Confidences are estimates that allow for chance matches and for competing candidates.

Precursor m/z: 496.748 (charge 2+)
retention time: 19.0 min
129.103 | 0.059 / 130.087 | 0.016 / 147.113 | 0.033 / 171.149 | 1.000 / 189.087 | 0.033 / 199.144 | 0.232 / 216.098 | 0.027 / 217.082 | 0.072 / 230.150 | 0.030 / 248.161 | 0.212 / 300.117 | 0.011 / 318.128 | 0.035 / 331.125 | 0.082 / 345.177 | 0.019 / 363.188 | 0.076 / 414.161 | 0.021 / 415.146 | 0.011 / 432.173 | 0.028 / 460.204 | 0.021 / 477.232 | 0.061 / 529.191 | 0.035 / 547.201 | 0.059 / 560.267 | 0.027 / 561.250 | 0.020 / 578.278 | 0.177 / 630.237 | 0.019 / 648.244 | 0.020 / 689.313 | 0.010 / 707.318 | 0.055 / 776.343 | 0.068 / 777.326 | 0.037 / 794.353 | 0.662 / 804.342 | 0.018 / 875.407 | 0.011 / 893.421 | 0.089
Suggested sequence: VVSETNDTK (confidence 99%)
Modified residues: none
Matched intensity: 95%
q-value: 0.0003
Source protein: Keratin, type I cytoskeletal 18 (KRT18, P05783)
Residues: 418-426
Neutral mass: 991.481 Da
Labelled peaks: {"129.103": "y1-H2O", "130.087": "y1-NH3", "147.113": "y1", "171.149": "a2", "189.087": "int. SE-CO", "199.144": "b2", "216.098": "int. TN", "217.082": "int. SE", "230.150": "y2-H2O", "248.161": "y2", "300.117": "int. SET-H2O", "318.128": "int. SET", "331.125": "int. TND", "345.177": "y3-H2O", "363.188": "y3", "432.173": "int. SETN", "460.204": "y4-NH3", "477.232": "y4", "560.267": "y5-H2O", "561.250": "y5-NH3", "578.278": "y5", "689.313": "y6-H2O", "707.318": "y6", "776.343": "y7-H2O", "777.326": "y7-NH3", "794.353": "y7", "875.407": "y8-H2O", "893.421": "y8"}

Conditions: The material is from Homo sapiens. Experimental condition: run type: fraction series; material: kidney cortex biopsy, pooled; fraction: gel slice 14. Peptides were generated by digestion with trypsin. Data were collected on Q Exactive HF.